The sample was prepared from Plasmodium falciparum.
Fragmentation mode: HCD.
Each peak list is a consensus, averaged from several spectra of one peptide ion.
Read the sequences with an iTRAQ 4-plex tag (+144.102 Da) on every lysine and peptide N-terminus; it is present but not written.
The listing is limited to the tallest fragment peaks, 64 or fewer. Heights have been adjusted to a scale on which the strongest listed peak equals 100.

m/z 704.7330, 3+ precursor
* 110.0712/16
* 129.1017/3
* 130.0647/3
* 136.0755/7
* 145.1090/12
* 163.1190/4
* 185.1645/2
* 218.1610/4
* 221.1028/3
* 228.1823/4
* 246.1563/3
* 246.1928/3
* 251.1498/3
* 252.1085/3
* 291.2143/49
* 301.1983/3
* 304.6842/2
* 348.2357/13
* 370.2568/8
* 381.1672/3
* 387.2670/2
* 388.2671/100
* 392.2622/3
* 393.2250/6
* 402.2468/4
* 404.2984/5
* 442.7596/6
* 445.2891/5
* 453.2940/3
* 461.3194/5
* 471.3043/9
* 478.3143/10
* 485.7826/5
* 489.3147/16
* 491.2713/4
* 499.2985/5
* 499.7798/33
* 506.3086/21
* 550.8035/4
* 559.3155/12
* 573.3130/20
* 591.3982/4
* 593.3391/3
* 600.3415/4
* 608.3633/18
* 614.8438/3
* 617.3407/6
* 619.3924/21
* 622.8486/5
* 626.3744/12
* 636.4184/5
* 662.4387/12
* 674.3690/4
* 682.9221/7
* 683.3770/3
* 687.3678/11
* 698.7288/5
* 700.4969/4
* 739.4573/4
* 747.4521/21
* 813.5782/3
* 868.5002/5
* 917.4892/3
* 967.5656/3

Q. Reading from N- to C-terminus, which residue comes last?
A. Lysine, written K.

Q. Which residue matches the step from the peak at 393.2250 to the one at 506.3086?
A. Observed 113.0836, residue mass 113.0841, matched to leucine or isoleucine (L/I).

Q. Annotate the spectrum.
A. 110.0712 H immonium | 145.1090 whole tag | 218.1610 a1 | 246.1563 b1 | 251.1498 int. IH | 252.1085 int. HN | 291.2143 y1 | 304.6842 y4-H2O^2+ | 370.2568 y2-H2O | 388.2671 y2 | 393.2250 b2 | 442.7596 b6^2+ | 471.3043 y3-H2O | 478.3143 a3 | 489.3147 y3 | 491.2713 b7-NH3^2+ | 499.7798 b7^2+ | 506.3086 b3 | 573.3130 b8^2+ | 591.3982 a4 | 608.3633 y4-H2O | 614.8438 y9^2+ | 619.3924 b4 | 622.8486 b9^2+ | 626.3744 y4 | 674.3690 y10-H2O^2+ | 683.3770 y10^2+ | 687.3678 b10^2+ | 698.7288 precursor-H2O^3+ | 739.4573 y5 | 747.4521 b5 | 868.5002 y6 | 967.5656 y7

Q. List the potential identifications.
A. TFLLQHNFVEIHTPK
Match confidence: confident, 99%

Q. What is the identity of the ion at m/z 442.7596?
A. It is b6^2+ at m/z 442.7596: the first 6 residues (TFLLQH), charge 2+.